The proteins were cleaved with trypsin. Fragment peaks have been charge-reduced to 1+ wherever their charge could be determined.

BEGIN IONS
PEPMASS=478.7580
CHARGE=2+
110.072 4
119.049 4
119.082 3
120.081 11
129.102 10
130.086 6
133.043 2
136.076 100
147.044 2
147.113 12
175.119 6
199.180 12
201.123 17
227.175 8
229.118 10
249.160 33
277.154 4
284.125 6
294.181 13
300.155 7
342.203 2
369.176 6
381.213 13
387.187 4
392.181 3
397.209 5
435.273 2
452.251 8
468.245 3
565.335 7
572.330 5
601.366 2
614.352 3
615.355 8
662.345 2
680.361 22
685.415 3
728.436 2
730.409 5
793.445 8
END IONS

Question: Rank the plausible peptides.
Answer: YLDLASFK - 99%

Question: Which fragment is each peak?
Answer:
147.113: y(1)
294.181: y(2)
381.213: y(3)
452.251: y(4)
565.335: y(5)
680.361: y(6)
793.445: y(7)
277.154: b(2)
392.181: b(3)
129.102: y(1)-18
130.086: y(1)-17
662.345: y(6)-18
249.160: a(2)
201.123: int LD-28
229.118: int LD
300.155: int DLA
342.203: int LDL
387.187: int DLAS
120.081: Imm-F
136.076: Imm-Y

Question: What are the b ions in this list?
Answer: b2 and b3.

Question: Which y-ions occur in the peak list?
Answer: y1, y2, y3, y4, y5, y6 and y7.

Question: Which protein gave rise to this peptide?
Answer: Retinol dehydrogenase 11 (LOC118277935, A0A9R0DGW3, Spodoptera frugiperda), residues 91 to 98; number of other genes with the same peptide: 1.